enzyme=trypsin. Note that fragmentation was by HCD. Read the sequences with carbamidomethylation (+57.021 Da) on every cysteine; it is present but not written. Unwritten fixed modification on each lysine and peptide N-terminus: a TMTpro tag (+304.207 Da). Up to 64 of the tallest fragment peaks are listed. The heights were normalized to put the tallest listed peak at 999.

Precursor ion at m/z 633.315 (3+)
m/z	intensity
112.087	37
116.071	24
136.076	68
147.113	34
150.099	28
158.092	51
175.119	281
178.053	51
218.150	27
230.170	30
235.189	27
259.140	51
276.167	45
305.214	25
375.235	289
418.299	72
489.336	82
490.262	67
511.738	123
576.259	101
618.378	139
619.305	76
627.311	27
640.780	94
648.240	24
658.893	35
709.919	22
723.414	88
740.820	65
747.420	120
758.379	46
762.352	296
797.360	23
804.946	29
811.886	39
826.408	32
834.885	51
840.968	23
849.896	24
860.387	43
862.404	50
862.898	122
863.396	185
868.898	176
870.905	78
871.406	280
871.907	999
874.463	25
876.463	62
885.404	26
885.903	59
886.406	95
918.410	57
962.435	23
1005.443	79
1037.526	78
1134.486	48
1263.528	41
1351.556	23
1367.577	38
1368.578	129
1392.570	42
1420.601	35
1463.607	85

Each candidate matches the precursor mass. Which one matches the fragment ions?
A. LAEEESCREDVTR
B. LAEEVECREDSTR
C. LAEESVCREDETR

A. A count of matched b and y ions gives 17 for A, 11 for B and 11 for C.

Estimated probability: 0.99
Matched peaks:
m/z 112.087: R-NH3 immonium
m/z 158.092: y1-NH3
m/z 175.119: y1
m/z 259.140: y2-NH3
m/z 276.167: y2
m/z 305.214: cleaved tag
m/z 375.235: y3
m/z 418.299: b1
m/z 489.336: b2
m/z 490.262: y4
m/z 511.738: y8^2
m/z 576.259: y9^2
m/z 618.378: b3
m/z 619.305: y5
m/z 627.311: prec-H2O^3
m/z 640.780: y10^2
m/z 740.820: y12^2
m/z 747.420: b4
m/z 758.379: y6-NH3
m/z 762.352: b10^2
m/z 811.886: b11^2
m/z 862.404: b12^2
m/z 876.463: b5
m/z 918.410: y7-NH3
m/z 1005.443: y8-NH3
m/z 1134.486: y9-NH3
m/z 1263.528: y10-NH3
m/z 1392.570: y11-NH3
m/z 1463.607: y12-NH3